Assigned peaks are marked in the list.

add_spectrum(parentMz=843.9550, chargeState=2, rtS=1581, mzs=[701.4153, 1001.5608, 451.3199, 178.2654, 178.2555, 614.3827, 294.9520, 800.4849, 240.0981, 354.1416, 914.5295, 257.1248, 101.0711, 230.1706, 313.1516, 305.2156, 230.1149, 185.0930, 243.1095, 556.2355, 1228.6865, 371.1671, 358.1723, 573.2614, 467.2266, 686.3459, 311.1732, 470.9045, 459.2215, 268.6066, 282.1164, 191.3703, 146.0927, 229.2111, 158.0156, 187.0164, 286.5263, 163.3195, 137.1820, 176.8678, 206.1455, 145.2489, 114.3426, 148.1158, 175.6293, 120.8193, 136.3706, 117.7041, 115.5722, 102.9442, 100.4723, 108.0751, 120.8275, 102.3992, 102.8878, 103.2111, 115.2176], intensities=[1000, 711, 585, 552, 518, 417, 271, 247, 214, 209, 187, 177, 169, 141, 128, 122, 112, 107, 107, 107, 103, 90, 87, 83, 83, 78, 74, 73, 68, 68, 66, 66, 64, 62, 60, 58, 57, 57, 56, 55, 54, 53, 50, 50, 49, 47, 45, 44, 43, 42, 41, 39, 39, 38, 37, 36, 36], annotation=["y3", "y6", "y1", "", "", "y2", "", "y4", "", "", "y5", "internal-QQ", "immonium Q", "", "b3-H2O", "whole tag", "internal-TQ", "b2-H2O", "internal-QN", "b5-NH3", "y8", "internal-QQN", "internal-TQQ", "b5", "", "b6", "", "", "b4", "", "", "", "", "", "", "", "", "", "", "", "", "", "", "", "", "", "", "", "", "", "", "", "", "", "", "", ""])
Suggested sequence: TTQQNISNVSYK[+304.2071]
Match confidence: high
Also possible: nothing close
Chemical formula: C66[13C]7H120N18[15N]2O25 | Calculated mass: 1685.8909 Da | Mass error: +2.7 ppm | Bond coverage: 8 of 11 | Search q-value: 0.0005 | Protein: Nebulette (Nebl, B7ZCI2) | Protein positions: 585-596 | Protein's organism: Mus musculus | Order not fixed by the main ion series: T1-Q4

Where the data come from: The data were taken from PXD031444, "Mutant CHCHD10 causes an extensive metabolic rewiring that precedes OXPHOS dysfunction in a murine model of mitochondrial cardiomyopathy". Origin (species): Mus musculus. Conditions of this sample: material: heart. Protein cleavage by trypsin. Data were collected with HCD fragmentation on Orbitrap Fusion Lumos.